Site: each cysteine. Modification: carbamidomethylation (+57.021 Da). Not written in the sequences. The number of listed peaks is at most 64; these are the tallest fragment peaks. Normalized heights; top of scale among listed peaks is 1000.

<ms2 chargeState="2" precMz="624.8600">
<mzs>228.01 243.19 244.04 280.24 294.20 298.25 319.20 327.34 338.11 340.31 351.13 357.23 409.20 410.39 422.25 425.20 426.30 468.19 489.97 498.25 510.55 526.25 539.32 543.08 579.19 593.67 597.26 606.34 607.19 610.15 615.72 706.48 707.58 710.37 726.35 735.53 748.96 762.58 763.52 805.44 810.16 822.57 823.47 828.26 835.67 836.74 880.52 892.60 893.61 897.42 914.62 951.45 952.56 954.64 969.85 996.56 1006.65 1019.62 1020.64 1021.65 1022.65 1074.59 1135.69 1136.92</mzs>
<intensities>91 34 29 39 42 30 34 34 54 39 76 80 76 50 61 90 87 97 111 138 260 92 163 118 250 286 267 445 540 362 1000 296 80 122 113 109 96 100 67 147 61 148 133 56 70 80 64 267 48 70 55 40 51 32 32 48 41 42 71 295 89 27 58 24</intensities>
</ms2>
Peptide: INEWLTLVEK[Label:2H(4)]
Probability correct: 99%
Competing matches: nothing close
Modifications: a SILAC label on K10
Calculated monoisotopic mass: 1247.7063 Da
Bond coverage: 5 of 9
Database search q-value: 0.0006
Source protein: Cytoplasmic dynein 1 heavy chain 1 (DYNC1H1, Q14204)
Precursor neutral mass: 1247.705 Da
Order not fixed by the main ion series: L5-V8, E9-K10
Annotated peaks:
y2+	280.24
b3-NH3+	340.31
b3+	357.23
b4-NH3+	526.25
precursor-H2O++	615.72
y6+	706.48
y6+ isotope	707.58
y7+	892.60
y7+ isotope	893.61
b8-NH3+	952.56
y8+	1021.65
y8+ isotope	1022.65
y9+	1135.69

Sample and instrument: Taxonomy: Homo sapiens. SILAC (light/medium/heavy) GFP-Trap IP, SDS-PAGE, ten gel slices, in-gel trypsin digestion, nanoLC on LTQ Orbitrap Elite, CID in ion trap. Sample conditions: strain: Flp-In T-REx 293; material: cells; time: 3 h induction. Proteins were cut into peptides with trypsin. Mass spectrometer used: LTQ Orbitrap Elite. Fragment tolerance: 0.5 m/z.